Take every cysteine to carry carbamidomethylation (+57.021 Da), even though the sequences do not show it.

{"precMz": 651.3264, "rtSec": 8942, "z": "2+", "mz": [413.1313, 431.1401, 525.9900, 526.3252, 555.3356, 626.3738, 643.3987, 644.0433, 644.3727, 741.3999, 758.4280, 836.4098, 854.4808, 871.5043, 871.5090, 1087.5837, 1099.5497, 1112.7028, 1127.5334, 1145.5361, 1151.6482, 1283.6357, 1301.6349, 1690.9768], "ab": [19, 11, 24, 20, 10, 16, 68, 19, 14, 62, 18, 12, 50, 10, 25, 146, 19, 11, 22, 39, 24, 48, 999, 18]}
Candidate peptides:
1. [Acetyl]-GDSELDAIRQR (confidence 99%)
Elemental formula: C52H88N18O21 | Bonds covered: 5 of 10 | Organism: Physcomitrium patens | Residues the ladder does not order: G1-D2, S3-E4, A7-Q10
Peaks accounted for: 413.1313 -> b4-H2O | 431.1401 -> b4 | 555.3356 -> y4-NH3 | 626.3738 -> y5-NH3 | 643.3987 -> y5 | 741.3999 -> y6-NH3 | 758.4280 -> y6 | 854.4808 -> y7-NH3 | 871.5090 -> y7 | 1087.5837 -> y9 | 1127.5334 -> b10 | 1301.6349 -> precursor

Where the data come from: Sample organism: Physcomitrium patens. For digestion, trypsin was used. The mass spectrometer was LTQ Orbitrap Velos.